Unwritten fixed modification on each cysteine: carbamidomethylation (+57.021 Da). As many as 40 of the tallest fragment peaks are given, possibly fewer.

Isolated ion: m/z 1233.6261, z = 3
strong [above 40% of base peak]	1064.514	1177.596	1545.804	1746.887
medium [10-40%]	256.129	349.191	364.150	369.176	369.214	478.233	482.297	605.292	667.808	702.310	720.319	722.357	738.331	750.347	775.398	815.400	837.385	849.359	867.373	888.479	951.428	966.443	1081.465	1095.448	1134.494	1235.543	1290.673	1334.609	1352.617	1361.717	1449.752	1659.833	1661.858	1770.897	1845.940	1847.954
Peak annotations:
ion	m/z
internal-PSA	256.13
y(3)	349.19
b(3)	364.15
internal-PSAL	369.21
y(4)	478.23
internal-PSALL	482.30
b(7)-H2O	720.32
y(6)	722.36
b(7)	738.33
y(7)	837.39
b(8)-H2O	849.36
b(8)	867.37
y(8)	951.43
b(9)	966.44
y(9)	1064.51
b(10)	1081.47
b(11)-H2O	1134.49
y(10)	1177.60
b(12)-H2O	1235.54
y(11)	1290.67
b(13)-H2O	1334.61
b(13)	1352.62
y(12)	1361.72
y(14)	1545.80
y(15)	1659.83
y(16)	1746.89
y(17)	1845.94
Likeliest peptide: TFDSSSLEVDATVFALGLVSNPSALLINDMLEMAK (confidence 99%)
Mods: none | Elemental formula: C163H264N38O55S2 | Share of listed intensity explained: 79% | Bond coverage: 19 of 34 | Protein match: Vitellogenin domain-containing protein (apobb.1, A0A8C4GX89) | Protein positions: 384-418 | Species: Dicentrarchus labrax | Precursor neutral mass: 3697.856 Da | Stretches of unproven order: T1-D3, S4-L7, A11-V13, F14-L18, P22-S23, M30-L31, M33-K35

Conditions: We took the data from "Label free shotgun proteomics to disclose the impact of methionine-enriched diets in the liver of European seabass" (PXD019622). Sample organism: Dicentrarchus labrax. Conditions of this sample: material: liver; time: 85 days of feeding. Enzymatic digestion was performed using trypsin. Instrument: Q Exactive.